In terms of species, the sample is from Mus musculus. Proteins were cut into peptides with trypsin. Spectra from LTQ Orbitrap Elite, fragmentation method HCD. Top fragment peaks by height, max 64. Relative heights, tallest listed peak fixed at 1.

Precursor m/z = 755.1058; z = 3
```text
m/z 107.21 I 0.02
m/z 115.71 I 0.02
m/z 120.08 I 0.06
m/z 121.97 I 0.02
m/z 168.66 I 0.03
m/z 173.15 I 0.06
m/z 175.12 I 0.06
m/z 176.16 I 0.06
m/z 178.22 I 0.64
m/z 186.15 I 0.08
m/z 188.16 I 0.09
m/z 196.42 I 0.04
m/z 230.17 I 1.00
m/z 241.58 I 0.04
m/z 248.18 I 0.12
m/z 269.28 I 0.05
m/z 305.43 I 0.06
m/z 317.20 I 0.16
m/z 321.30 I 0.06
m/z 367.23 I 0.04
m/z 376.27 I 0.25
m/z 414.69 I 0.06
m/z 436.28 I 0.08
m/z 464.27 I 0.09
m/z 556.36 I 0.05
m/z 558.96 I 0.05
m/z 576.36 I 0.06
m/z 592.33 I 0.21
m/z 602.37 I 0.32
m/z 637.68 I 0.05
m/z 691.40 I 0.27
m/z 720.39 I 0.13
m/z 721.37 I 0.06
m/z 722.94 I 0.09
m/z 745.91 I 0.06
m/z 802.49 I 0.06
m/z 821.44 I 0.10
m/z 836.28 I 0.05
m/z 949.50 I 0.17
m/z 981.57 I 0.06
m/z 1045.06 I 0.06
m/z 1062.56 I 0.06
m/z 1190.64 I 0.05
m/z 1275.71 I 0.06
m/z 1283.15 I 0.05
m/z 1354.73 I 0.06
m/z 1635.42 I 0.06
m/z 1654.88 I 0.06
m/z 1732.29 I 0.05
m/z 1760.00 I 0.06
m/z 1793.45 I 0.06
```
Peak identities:
120.08	immonium F
230.17	whole tag
317.20	b(1)
376.27	y(1)
436.28	a(2)
464.27	b(2)
592.33	b(3)
602.37	y(3)
720.39	b(4)
821.44	b(5)
949.50	b(6)
1190.64	b(8)
Peptide candidates: {"[TMT6plex]-SFQQTQIQNK[TMT6plex]PEK[TMT6plex]": "99%"}
Modified residues: a TMT 6/10/11-plex tag on the N-terminus, a TMT 6/10/11-plex tag on K10 and a TMT 6/10/11-plex tag on K13
Mass error: +0.7 ppm
Matched intensity: 47%
Backbone bonds with an ion: 9 of 12
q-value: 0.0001
From protein: Protein phosphatase 2, regulatory subunit B'', alpha (Ppp2r3a, G3X9E8)
Location: 39-51
Measured neutral mass: 2262.296 Da